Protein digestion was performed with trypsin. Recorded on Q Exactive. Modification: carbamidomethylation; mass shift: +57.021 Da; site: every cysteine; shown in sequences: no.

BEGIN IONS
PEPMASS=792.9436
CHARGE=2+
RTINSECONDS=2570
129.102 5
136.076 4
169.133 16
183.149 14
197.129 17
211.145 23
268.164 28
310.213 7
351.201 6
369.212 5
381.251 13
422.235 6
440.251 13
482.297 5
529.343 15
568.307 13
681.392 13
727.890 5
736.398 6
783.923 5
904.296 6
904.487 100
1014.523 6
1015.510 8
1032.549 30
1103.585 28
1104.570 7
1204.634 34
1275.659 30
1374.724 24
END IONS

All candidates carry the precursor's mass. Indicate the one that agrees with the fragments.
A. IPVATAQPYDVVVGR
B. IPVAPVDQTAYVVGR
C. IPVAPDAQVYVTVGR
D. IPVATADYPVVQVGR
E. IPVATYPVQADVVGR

The peptide is IPVATAQPYDVVVGR (A).

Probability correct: 0.99
Ions assigned:
| m/z | ion |
|---|---|
| 529.343 | y5 |
| 904.487 | y8 |
| 1032.549 | y9 |
| 1103.585 | y10 |
| 1204.634 | y11 |
| 1275.659 | y12 |
| 1374.724 | y13 |
| 736.398 | y14++ |
| 211.145 | b2 |
| 310.213 | b3 |
| 381.251 | b4 |
| 482.297 | b5 |
| 681.392 | b7 |
| 1014.523 | y9-H2O |
| 1015.510 | y9-NH3 |
| 727.890 | y14-NH3++ |
| 183.149 | a2 |
| 783.923 | parent-H2O++ |
| 169.133 | PV-CO internal |
| 197.129 | PV internal |
| 268.164 | PVA internal |
| 369.212 | PVAT internal |
| 440.251 | PVATA internal |
| 568.307 | PVATAQ internal |
| 136.076 | immonium Y |